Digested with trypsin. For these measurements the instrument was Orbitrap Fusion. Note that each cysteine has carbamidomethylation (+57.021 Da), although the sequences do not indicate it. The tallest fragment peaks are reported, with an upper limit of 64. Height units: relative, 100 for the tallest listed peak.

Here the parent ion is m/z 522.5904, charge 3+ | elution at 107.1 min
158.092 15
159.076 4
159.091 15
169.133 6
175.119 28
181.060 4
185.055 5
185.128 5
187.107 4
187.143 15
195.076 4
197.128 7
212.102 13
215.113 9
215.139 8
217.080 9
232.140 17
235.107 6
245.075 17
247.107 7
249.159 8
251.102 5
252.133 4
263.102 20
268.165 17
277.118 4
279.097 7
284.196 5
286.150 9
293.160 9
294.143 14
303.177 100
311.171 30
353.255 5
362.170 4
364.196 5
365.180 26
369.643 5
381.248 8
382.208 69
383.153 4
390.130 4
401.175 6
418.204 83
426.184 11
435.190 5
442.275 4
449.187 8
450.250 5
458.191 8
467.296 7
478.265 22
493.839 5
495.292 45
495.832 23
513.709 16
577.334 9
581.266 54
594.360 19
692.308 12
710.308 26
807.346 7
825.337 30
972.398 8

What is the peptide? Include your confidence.
NPVAIVFDEYDAGR, very high

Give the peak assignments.
175.119 [y1], 232.140 [y2], 303.177 [y3], 418.204 [y4], 581.266 [y5], 710.308 [y6], 825.337 [y7], 972.398 [y8], 212.102 [b2], 311.171 [b3], 382.208 [b4], 495.292 [b5], 594.360 [b6], 158.092 [y1-NH3], 215.113 [y2-NH3], 286.150 [y3-NH3], 401.175 [y4-NH3], 195.076 [b2-NH3], 293.160 [b3-H2O], 294.143 [b3-NH3], 364.196 [b4-H2O], 365.180 [b4-NH3], 478.265 [b5-NH3], 577.334 [b6-NH3], 467.296 [a5], 169.133 [int PV-CO], 185.128 [int AI], 197.128 [int PV], 217.080 [int DE-CO], 235.107 [int FD-CO], 245.075 [int DE], 251.102 [int YD-CO], 263.102 [int FD], 268.165 [int PVA], 279.097 [int YD], 284.196 [int VAI], 362.170 [int VFD], 381.248 [int PVAI]

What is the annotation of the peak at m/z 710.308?
The peak at m/z 710.308 is y6: the last 6 residues (EYDAGR), charge 1+.

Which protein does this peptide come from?
Cobaltochelatase subunit CobS (SPO2853, Q5LPJ5, Ruegeria pomeroyi), residues 134 to 147.

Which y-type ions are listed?
y1, y2, y3, y4, y5, y6, y7 and y8.